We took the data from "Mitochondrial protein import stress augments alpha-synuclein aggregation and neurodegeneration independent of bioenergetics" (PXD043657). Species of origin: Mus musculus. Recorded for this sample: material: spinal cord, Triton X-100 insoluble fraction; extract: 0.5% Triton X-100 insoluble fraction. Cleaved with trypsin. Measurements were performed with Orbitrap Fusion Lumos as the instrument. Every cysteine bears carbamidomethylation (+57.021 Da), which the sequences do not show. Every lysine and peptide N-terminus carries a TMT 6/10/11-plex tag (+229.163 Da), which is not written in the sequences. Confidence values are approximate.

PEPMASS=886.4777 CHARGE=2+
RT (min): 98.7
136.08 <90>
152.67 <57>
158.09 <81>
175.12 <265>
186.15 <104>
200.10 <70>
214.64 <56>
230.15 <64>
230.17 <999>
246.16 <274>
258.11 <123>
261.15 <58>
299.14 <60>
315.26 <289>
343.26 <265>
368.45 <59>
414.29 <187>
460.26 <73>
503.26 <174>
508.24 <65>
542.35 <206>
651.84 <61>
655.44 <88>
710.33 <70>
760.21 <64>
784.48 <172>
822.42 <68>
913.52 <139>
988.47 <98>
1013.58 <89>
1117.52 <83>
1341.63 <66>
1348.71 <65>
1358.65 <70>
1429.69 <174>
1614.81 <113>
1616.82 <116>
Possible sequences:
1) IAQLEEQVEQEAR 99%
Modified residues: only the fixed ones; Chemical formula: C72[13C]4H127N20[15N]O27; Calculated monoisotopic mass: 1770.9315 Da; Error: +5.3 ppm; Share of listed intensity explained: 74%; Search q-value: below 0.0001; Source protein: Myosin-11 (Myh11, O08638); Residues: 1823-1835; Protein's organism: Mus musculus; Order not fixed by the main ion series: Q7-E9, Q10-E11
What each peak is: y1-NH3 = 158.09; y1 = 175.12; internal AQ = 200.10; whole tag = 230.17; y2 = 246.16; internal EQ = 258.11; a1 = 315.26; b1 = 343.26; b2 = 414.29; y4 = 503.26; b3 = 542.35; b4 = 655.44; b5 = 784.48; b6 = 913.52; y8 = 988.47; y9 = 1117.52; y11-NH3 = 1341.63; y11 = 1358.65; y12 = 1429.69